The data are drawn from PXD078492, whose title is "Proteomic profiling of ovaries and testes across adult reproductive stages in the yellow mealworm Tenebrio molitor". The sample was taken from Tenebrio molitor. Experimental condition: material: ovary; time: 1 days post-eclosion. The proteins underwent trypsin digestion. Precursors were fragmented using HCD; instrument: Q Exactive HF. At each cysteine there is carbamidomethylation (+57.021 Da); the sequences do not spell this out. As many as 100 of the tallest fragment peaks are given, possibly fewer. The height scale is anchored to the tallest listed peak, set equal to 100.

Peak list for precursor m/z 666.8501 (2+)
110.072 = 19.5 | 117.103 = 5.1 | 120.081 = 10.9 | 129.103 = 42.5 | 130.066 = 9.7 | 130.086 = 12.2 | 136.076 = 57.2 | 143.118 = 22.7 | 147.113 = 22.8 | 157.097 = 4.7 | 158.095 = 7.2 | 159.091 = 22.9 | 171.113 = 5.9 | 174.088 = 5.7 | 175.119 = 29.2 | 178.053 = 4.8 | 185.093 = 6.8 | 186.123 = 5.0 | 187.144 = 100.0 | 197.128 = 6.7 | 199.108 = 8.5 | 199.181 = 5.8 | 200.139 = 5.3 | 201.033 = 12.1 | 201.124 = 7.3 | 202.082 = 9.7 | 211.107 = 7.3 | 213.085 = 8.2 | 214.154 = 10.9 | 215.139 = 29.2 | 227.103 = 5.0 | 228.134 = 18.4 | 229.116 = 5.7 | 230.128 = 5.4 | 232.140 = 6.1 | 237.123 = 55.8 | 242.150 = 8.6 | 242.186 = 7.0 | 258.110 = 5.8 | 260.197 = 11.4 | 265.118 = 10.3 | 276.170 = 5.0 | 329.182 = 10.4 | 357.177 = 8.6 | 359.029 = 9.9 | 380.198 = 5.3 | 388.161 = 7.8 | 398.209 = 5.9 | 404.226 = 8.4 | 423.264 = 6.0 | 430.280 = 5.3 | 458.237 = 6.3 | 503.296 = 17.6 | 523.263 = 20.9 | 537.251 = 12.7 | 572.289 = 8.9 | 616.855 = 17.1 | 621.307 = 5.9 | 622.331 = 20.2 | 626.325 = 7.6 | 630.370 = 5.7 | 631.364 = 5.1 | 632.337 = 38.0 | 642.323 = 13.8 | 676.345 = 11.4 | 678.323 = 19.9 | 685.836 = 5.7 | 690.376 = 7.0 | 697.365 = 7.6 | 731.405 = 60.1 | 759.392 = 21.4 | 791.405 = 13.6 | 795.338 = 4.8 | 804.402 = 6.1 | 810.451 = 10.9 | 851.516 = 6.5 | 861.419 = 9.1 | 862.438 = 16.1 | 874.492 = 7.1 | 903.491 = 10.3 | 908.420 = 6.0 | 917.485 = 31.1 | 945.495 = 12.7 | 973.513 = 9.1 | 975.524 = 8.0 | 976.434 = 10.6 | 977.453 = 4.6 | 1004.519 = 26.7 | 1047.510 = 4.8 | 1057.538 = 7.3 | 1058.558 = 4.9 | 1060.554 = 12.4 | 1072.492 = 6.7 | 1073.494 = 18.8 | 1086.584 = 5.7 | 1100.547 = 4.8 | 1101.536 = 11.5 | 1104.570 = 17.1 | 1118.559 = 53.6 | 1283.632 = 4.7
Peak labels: 175.119 -> y1 +R, 276.170 -> y2 +T, 404.226 -> y3 +Q, 503.296 -> y4 +V, 632.337 -> y5 +E, 731.405 -> y6 +V, 917.485 -> y7 +W, 1004.519 -> y8 +S, 1118.559 -> y9 +N, 215.139 -> b2 +TI, 329.182 -> b3 +N, 1057.538 -> b9, 1100.547 -> y9-H2O, 1101.536 -> y9-NH3, 197.128 -> b2-H2O, 187.144 -> a2, 357.177 -> int. EVQ, 388.161 -> int. NSW, 159.091 -> imm(W)
Possible identities:
  TINSWVEVQTR, probability 99%
Modifications: none
Error: +1.7 ppm
Explained intensity: 35%
Backbone bonds with an ion: 9 of 10
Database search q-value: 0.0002
From protein: Serpin domain-containing protein (GEV33_011101, A0A8J6L5F4)
Observed mass: 1331.686 Da
Order not shown by the fragments: T1-I2